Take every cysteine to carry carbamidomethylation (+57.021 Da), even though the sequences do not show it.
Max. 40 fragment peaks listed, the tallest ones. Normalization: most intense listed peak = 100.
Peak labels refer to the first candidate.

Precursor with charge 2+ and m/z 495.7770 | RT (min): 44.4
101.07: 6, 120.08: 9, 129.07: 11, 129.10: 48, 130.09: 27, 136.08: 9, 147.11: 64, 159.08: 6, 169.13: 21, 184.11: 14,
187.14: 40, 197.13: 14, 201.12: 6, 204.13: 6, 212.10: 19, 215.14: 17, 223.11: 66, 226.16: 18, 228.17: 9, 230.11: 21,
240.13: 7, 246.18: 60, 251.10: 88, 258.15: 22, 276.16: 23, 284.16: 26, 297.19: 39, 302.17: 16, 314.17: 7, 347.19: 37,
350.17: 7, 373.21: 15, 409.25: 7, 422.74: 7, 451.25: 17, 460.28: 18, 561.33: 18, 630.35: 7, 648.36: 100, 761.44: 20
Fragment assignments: y6 = 648.36; y1 = 147.11; y1-H2O = 129.10; TI-CO internal = 187.14; y3 = 347.19; y1-NH3 = 130.09; TIS-H2O internal = 284.16; y2 = 276.16; y2-H2O = 258.15; b3 = 230.11; y7 = 761.44; b3-H2O = 212.10; y4 = 460.28; y5 = 561.33; TI internal = 215.14; y9-H2O^2+ = 451.25; TIS internal = 302.17; STLA internal = 373.21; TI-H2O internal = 197.13; b2 = 129.07; LAE internal = 314.17; y8-H2O^2+ = 422.74; y6-H2O = 630.35; a2 = 101.07; GT internal = 159.08; IS internal = 201.12
Proposed sequence: AGTISTLAEK
Probability correct: 99%
Other candidates: -
Elemental formula: C42H75N11O16 | Monoisotopic mass: 989.5393 Da | Backbone bonds with an ion: 8 of 9 | Taxon: Fusobacterium nucleatum | Observed mass: 989.539 Da

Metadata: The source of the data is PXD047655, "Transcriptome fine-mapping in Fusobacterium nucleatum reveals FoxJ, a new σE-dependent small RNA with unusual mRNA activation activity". The sample was taken from Fusobacterium nucleatum subsp. nucleatum ATCC 23726. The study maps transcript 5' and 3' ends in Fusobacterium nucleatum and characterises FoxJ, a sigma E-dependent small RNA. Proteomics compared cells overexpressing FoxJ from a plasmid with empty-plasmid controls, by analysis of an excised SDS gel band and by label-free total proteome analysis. The sample: strain: ATCC 23726; material: cells; genome: NZ_CP028109.1. enzyme=trypsin. How were the spectra acquired? On Orbitrap Fusion, using HCD.